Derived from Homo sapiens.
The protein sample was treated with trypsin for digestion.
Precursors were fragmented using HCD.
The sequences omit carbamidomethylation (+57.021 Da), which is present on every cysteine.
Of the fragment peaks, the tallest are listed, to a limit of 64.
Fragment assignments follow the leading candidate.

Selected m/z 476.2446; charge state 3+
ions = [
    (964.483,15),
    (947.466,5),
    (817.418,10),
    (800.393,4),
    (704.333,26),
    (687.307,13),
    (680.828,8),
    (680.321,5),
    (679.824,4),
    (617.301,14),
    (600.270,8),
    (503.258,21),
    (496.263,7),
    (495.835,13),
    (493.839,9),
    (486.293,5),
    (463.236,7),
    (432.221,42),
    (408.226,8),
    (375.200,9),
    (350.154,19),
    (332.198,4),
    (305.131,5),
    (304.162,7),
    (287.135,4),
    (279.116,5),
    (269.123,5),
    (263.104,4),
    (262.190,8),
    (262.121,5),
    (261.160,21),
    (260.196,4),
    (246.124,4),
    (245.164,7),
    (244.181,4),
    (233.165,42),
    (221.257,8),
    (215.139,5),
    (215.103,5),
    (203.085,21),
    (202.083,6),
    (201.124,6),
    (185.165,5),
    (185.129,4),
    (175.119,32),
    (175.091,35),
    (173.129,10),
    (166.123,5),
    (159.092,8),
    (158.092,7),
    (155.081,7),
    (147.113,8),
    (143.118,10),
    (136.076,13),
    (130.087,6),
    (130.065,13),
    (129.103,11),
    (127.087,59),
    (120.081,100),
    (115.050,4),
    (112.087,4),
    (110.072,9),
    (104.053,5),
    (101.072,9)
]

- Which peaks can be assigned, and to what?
  y_1 +R at 175.12 | y_2 +E at 304.16 | y_3 +A at 375.20 | y_4 +G at 432.22 | y_5 +A at 503.26 | y_6 +N at 617.30 | y_7 +S at 704.33 | y_8 +L at 817.42 | y_9 +F at 964.48 | b_2 +AM at 203.09 | b_3 +F at 350.15 | b_4 +I at 463.24 | y_1-NH3 at 158.09 | y_2-NH3 at 287.14 | y_6-NH3 at 600.27 | y_7-NH3 at 687.31 | y_8-NH3 at 800.39 | y_9-NH3 at 947.47 | a_2 at 175.09 | int LS-CO at 173.13 | int LS at 201.12 | int SN at 202.08 | int FI-CO at 233.17 | int FI at 261.16 | int MF at 279.12 | int FIF at 408.23 | Imm-M at 104.05 | Imm-R-NH3 at 112.09 | Imm-F at 120.08

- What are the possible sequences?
  AMFIFLSNAGAER - 0.99